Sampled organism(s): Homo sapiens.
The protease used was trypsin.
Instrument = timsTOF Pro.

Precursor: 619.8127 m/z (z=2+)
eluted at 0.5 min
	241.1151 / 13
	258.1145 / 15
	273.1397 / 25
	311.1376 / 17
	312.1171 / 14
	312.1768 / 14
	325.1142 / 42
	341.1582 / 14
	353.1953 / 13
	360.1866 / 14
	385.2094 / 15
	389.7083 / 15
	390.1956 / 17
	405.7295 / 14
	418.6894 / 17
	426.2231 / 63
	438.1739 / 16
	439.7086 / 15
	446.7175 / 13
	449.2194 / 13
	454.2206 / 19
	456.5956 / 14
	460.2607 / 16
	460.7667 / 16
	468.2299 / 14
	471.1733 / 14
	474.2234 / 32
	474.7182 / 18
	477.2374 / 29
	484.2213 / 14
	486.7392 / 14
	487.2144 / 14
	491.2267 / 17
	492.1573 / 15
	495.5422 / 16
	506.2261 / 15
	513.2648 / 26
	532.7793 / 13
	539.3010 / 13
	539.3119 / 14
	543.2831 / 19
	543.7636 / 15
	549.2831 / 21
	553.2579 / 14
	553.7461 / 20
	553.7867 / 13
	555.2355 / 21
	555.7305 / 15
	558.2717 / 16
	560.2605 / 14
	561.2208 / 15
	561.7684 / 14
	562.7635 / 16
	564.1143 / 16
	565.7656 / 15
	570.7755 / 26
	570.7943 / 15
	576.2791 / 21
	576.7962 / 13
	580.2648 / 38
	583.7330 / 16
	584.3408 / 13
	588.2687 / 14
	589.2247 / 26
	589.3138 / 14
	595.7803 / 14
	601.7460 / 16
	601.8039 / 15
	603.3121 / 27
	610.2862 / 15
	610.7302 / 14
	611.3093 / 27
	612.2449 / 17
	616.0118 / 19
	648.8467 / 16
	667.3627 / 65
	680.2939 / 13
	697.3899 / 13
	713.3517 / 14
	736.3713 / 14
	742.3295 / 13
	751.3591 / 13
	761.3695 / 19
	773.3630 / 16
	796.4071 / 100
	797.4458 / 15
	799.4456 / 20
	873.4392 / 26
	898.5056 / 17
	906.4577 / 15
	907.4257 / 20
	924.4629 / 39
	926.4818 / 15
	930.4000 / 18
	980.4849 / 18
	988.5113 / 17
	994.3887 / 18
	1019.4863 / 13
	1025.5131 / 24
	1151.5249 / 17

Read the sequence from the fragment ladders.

With m/z 619.8127 and charge 2+, the precursor has a neutral mass of 1237.611 Da.

The y ions, taken from the C-terminus, build up from water plus a proton (19.018):
y2 312.1768: +293.1590 = maybe H + R; order not shown
y3 426.2231: +114.0463 = N
y4 539.3010: +113.0779 = L/I
y5 667.3627: +128.0617 = Q
y6 796.4071: +129.0444 = E
y7 924.4629: +128.0558 = Q
y8 1025.5131: +101.0502 = T
Interval from the last y ion to the full peptide (MH+): 213.11 = maybe G + R, or N + V; order not shown

What the steps support is <gap 213.11>TQEQLN<gap 293.1590>; they leave the rest open. L stands for leucine or isoleucine, which have the same mass.

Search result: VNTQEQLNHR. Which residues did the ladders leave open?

Gap 213.11 -> VN (213.111)
Gap 293.1590 -> HR (293.160)
The whole peptide comes to 1237.616 Da, against 1237.611 measured.

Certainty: 99%
Annotation: y(2) 312.1768, y(3) 426.2231, y(4) 539.3010, y(5) 667.3627, y(6) 796.4071, y(7) 924.4629, y(8) 1025.5131, y(8)^2 513.2648, y(6)-H2O^2 389.7083, y(6)-NH3^2 390.1956, y(7)-H2O 906.4577, y(7)-NH3 907.4257, y(7)-NH3^2 454.2206, y(9)-NH3^2 561.7684, b(5)-NH3 555.2355, precursor-NH3^2 611.3093, internal TQEQ 487.2144